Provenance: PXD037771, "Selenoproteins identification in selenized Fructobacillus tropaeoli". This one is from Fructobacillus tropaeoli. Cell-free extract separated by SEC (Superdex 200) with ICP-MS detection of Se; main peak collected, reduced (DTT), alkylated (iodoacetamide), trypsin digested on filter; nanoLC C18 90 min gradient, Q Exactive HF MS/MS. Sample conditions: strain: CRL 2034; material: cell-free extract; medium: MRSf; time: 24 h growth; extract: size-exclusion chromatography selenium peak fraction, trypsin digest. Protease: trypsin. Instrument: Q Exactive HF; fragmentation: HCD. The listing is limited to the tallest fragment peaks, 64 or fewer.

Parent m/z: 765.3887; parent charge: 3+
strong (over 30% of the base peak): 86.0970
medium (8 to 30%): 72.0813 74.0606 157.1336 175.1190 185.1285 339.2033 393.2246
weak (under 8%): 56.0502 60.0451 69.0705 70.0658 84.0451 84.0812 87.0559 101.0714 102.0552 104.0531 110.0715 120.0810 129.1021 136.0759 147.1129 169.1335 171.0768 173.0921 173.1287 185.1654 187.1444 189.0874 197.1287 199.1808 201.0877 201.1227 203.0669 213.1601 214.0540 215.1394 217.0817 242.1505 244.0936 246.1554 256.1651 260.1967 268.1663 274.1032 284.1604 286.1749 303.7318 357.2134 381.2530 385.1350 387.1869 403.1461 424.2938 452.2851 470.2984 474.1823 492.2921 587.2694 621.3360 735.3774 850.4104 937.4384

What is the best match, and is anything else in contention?
1) ALATIAESDAITSLSDNEVFAR: very high

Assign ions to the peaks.
y1 (175.1190) | y2 (246.1554) | y3 (393.2246) | y4 (492.2921) | y5 (621.3360) | y6 (735.3774) | y7 (850.4104) | y8 (937.4384) | b2 (185.1285) | b3 (256.1651) | b4 (357.2134) | b5 (470.2984) | b4-18 (339.2033) | b5-18 (452.2851) | a2 (157.1336) | internal TS-18 (171.0768) | internal AT (173.0921) | internal SL-28 (173.1287) | internal TI-28 (187.1444) | internal TS (189.0874) | internal TI-18 (197.1287) | internal AE (201.0877) | internal SL (201.1227) | internal SD (203.0669) | internal TI (215.1394) | internal ES (217.0817) | internal NE (244.0936) | internal LAT-18 (268.1663) | internal SDA (274.1032) | internal LAT (286.1749) | internal SDAI (387.1869) | internal AESD (403.1461) | immonium S (60.0451) | immonium V (72.0813) | immonium T (74.0606) | immonium E-18 (84.0451) | immonium L/I (86.0970) | immonium N (87.0559) | immonium E (102.0552) | immonium F (120.0810)

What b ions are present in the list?
b2, b3, b4 and b5.

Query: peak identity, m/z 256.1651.
What appears at m/z 256.1651 is b3, namely the first 3 residues (ALA), charge 1+.

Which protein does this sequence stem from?
Methionine import ATP-binding protein MetN (FTRO_0060660, A0A3F3HBZ6), residues 272 to 293; number of other genes with the same peptide: 1.

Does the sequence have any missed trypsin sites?
No.